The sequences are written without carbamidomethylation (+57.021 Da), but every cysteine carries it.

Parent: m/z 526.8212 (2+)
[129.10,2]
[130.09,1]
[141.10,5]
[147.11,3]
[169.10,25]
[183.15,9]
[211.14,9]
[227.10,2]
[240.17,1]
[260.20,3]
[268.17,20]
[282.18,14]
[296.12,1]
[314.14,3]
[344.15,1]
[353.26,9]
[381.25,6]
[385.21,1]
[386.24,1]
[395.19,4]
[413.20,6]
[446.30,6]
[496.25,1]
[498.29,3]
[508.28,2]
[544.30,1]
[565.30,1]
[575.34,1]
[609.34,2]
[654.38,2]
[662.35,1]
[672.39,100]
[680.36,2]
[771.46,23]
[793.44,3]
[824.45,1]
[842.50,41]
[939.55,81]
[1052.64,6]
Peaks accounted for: [(129.10, "y1-H2O"), (130.09, "y1-NH3"), (141.10, "internal PA-CO"), (147.11, "y1"), (169.10, "internal PA"), (183.15, "a2"), (211.14, "b2"), (227.10, "internal PE"), (260.20, "y2"), (268.17, "internal PAV"), (282.18, "b3"), (296.12, "internal PES-H2O"), (314.14, "internal PES"), (353.26, "a4"), (381.25, "b4"), (386.24, "y7++"), (413.20, "internal VPES"), (446.30, "y4"), (575.34, "y5"), (654.38, "y6-H2O"), (672.39, "y6"), (771.46, "y7"), (793.44, "b8"), (842.50, "y8"), (939.55, "y9"), (1052.64, "p")]
Putative IDs: {"LPAVPESVLK": 0.99}
PTMs: none | Calculated monoisotopic mass: 1051.6277 Da | Mass error: +0.1 ppm | Share of listed intensity explained: 94% | Bonds covered: 8 of 9 | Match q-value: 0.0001 | Order not shown by the fragments: S7-V8

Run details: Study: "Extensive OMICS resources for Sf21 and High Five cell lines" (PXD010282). Organisms in this study: Spodoptera frugiperda and Trichoplusia ni. Conditions of this sample: strain: High Five; material: cells; extract: tryptic peptides, high pH reversed-phase prefractionated; method: MaxQuant Andromeda peak list, HCD FTMS. The digesting enzyme was trypsin. Charge deconvolution was applied to those fragments whose charge was readable.